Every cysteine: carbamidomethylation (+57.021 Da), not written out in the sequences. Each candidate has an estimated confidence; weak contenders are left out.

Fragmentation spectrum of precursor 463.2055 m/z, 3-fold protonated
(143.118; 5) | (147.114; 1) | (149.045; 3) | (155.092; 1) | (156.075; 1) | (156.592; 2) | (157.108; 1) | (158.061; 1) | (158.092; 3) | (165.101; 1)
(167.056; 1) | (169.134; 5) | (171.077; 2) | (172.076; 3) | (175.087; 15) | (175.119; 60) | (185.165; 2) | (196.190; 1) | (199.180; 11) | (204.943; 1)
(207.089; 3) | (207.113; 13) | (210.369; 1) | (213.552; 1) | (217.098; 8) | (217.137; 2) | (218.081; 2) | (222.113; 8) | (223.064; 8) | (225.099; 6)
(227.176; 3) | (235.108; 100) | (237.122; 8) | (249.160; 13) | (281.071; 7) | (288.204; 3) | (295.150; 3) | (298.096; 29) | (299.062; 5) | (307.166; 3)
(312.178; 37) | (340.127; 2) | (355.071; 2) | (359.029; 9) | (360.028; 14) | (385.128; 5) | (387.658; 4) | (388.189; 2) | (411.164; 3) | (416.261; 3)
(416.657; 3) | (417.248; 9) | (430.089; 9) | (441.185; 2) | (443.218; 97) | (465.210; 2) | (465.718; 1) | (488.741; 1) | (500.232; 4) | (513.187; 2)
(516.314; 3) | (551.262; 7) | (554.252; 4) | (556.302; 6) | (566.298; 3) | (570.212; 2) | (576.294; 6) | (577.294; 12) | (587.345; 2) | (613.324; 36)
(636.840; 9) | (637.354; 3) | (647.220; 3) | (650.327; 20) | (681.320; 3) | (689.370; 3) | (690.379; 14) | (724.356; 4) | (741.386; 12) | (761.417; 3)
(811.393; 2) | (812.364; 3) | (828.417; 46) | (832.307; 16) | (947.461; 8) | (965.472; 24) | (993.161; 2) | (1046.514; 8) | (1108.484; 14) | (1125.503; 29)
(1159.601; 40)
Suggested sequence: DFCHSQGIMHR (very strong, 99%)
Modifications: only the fixed ones
Monoisotopic mass: 1386.5921 Da
Precursor error: +1.8 ppm
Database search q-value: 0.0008
Protein: Casein kinase II subunit alpha (kin-3, P18334)
Location: 144-154
Observed mass: 1386.595 Da
Termini: one end was not made by the enzyme
Identified fragments:
* 175.119 = y1 +R
* 312.178 = y2 +H
* 156.592 = y2 2+
* 443.218 = y3 +M
* 222.113 = y3 2+
* 556.302 = y4 +I
* 613.324 = y5 +G
* 307.166 = y5 2+
* 741.386 = y6 +Q
* 828.417 = y7 +S
* 965.472 = y8 +H
* 1125.503 = y9 +C
* 647.220 = b5
* 832.307 = b7 +QG
* 416.657 = b7 2+
* 157.108 = y1-H2O
* 158.092 = y1-NH3
* 295.150 = y2-NH3
* 724.356 = y6-NH3
* 811.393 = y7-NH3
* 947.461 = y8-H2O
* 1108.484 = y9-NH3
* 554.252 = y9-H2O 2+
* 235.108 = a2
* 207.089 = internal-HS-H2O
* 225.099 = internal-HS
* 298.096 = internal-CH
* 385.128 = internal-CHS
* 513.187 = internal-CHSQ

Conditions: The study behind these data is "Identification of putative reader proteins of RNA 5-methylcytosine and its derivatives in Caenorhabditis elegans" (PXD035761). Species of origin: Caenorhabditis elegans. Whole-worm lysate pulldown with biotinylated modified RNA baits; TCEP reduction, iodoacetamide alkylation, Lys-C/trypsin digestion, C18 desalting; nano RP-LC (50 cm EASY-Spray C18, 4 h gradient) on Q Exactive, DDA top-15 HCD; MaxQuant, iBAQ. Recorded for this sample: material: whole worm lysate, RNA bait pulldown; time: gravid adult; medium: NGM plates with E. coli HB101. The proteins were cleaved with trypsin. For these measurements the instrument was Q Exactive. Where isotope peaks gave a fragment's charge, it was converted to its singly charged m/z.